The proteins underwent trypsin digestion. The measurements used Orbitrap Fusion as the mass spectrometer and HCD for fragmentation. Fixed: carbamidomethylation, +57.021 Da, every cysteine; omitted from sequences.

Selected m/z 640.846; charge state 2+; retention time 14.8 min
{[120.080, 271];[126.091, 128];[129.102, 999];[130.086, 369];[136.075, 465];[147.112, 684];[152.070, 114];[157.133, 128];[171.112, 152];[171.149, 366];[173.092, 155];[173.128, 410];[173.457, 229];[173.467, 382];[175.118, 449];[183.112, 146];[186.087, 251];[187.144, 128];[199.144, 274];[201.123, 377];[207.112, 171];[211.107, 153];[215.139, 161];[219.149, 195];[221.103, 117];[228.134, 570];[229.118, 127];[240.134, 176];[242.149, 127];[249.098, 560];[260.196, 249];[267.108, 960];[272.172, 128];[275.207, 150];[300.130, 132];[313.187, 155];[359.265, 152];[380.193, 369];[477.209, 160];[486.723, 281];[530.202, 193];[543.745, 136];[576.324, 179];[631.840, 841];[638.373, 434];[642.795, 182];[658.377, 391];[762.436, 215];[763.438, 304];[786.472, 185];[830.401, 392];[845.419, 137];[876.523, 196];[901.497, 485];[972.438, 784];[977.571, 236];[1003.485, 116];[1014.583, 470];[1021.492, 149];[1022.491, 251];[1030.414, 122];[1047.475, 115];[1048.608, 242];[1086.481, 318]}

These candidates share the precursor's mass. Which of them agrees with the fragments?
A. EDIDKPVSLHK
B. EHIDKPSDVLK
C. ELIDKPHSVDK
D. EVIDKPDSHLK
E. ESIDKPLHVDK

EHIDKPSDVLK, candidate B. Looking at matched b and y ions, we get 2 for A, 11 for B, 2 for C, 5 for D and 2 for E.

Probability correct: 99%
What each peak is: y1 = 147.112 | y2 = 260.196 | y3 = 359.265 | y6 = 658.377 | y7 = 786.472 | y8 = 901.497 | y9 = 1014.583 | y10²⁺ = 576.324 | b2 = 267.108 | b3 = 380.193 | b9 = 1021.492 | y1-H2O = 129.102 | y1-NH3 = 130.086 | b2-H2O = 249.098 | b4-H2O = 477.209 | b9-H2O = 1003.485 | precursor-H2O²⁺ = 631.840 | internal-KPS = 313.187